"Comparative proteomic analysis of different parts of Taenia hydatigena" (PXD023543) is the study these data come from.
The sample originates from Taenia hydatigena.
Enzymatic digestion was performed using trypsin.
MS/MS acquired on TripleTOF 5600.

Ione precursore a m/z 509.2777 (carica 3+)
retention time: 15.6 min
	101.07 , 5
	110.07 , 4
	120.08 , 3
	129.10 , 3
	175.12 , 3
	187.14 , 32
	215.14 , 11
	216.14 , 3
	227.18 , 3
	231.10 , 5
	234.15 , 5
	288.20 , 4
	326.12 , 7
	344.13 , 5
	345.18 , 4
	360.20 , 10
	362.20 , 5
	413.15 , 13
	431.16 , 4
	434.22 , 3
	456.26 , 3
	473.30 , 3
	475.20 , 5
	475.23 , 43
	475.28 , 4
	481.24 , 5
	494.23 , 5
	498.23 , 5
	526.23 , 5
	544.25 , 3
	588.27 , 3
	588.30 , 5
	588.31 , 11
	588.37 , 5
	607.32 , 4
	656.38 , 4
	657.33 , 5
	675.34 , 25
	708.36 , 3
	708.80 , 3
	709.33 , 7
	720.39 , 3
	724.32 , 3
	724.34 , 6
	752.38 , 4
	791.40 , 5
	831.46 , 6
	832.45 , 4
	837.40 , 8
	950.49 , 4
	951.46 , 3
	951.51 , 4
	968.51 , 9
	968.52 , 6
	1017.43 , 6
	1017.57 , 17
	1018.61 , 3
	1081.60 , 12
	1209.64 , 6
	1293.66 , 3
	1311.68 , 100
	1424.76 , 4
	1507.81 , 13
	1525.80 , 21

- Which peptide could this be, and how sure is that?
  TITELHDQLIQSK (0.99)

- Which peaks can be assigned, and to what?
  101.07	immonium Q
187.14	a2
215.14	b2
234.15	y2
345.18	y3-NH3
362.20	y3
475.28	y4
481.24	internal TELH
494.23	internal LHDQ
588.37	y5
831.46	y7
950.49	y8-H2O
968.51	y8
1081.60	y9
1293.66	y11-H2O
1311.68	y11
1424.76	y12